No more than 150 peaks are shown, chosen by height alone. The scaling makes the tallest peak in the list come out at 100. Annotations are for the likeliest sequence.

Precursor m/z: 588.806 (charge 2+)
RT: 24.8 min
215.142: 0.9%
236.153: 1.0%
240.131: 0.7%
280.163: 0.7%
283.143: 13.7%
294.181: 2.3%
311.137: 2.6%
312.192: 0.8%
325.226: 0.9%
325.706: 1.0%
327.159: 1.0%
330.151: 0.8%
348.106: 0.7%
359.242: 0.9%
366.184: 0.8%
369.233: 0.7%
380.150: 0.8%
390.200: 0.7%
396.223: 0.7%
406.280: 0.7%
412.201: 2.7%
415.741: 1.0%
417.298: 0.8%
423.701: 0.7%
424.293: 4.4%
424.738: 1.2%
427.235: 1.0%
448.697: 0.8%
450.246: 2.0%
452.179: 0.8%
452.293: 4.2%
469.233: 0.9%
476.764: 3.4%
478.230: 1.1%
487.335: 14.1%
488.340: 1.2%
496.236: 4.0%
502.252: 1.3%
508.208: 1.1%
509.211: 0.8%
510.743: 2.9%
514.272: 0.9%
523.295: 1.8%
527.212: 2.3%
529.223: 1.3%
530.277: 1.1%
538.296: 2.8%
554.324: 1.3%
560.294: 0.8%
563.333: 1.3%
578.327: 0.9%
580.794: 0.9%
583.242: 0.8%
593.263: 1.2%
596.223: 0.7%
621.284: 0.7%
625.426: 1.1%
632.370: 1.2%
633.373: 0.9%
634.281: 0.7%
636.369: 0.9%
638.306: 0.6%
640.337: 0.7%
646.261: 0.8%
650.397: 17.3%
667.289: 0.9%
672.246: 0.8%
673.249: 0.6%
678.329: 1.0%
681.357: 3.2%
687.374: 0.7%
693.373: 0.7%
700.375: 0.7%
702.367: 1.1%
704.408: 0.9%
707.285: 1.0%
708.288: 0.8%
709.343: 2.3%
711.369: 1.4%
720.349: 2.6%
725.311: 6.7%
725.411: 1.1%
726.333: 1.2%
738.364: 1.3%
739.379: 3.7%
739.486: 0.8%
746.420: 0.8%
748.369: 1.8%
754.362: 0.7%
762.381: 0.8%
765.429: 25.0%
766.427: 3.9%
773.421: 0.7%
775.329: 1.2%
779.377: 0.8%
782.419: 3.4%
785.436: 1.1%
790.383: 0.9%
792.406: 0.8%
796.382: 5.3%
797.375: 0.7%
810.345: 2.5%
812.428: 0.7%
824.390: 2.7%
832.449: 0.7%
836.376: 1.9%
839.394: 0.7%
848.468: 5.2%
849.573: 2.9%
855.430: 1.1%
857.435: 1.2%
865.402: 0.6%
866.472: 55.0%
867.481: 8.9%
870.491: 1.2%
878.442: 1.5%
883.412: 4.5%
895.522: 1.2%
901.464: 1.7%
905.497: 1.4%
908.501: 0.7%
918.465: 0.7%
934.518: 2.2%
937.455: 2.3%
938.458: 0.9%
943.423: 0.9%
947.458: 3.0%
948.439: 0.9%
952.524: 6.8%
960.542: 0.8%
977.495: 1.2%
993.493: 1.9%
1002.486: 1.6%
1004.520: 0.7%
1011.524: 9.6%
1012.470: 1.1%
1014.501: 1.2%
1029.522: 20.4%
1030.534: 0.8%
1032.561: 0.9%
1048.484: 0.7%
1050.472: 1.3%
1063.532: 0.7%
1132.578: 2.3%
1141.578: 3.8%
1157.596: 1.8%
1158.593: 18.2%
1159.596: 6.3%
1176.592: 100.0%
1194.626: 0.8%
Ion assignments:
* 283.143 = a2
* 311.137 = b2
* 325.706 = y5(2+)
* 424.738 = y7-H2O(2+)
* 487.335 = y4
* 488.340 = y4+i
* 527.212 = b4
* 650.397 = y5
* 765.429 = y6
* 766.427 = y6+i
* 848.468 = y7-H2O
* 866.472 = y7
* 867.481 = y7+i
* 1011.524 = y8-H2O
* 1029.522 = y8
* 1030.534 = y8+i
Top candidate: FYTDYALRK
Match confidence: 0.99
Other candidates: none found
Monoisotopic mass: 1175.5975 Da; Backbone bonds with an ion: 5 of 8; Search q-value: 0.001; Protein match: HD domain-containing protein (SAMN05444388_102504, A0A1M5JFB9); Taxon: Flavobacterium johnsoniae; Measured neutral mass: 1175.597 Da

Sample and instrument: Species of origin: Flavobacterium johnsoniae. Protease: trypsin. Mass spectrometer used: timsTOF Pro.